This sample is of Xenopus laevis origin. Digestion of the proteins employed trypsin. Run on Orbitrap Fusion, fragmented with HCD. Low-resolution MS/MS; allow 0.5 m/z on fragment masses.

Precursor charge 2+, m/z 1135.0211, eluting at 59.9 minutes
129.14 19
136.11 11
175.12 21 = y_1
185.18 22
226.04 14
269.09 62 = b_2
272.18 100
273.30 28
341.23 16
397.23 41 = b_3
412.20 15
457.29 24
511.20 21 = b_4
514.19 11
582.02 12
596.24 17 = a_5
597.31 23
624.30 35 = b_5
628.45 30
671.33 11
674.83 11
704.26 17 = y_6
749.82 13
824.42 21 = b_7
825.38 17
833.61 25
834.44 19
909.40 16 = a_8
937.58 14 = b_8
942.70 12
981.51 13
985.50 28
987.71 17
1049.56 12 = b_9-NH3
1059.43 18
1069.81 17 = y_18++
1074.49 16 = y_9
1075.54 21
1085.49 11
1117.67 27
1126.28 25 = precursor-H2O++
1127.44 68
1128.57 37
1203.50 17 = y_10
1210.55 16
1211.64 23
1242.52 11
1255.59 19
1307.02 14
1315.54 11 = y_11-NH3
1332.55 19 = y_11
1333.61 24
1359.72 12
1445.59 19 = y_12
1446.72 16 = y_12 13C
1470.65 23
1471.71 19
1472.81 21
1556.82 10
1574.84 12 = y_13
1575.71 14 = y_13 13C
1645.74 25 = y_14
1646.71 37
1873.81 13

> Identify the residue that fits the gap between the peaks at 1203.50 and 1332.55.
The gap is 129.05, which matches glutamate (E), residue mass 129.04.

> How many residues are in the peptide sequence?
It has 19 residues.

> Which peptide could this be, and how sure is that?
MHQNIAELEEQLEEEEAAR
Confidence: 0.99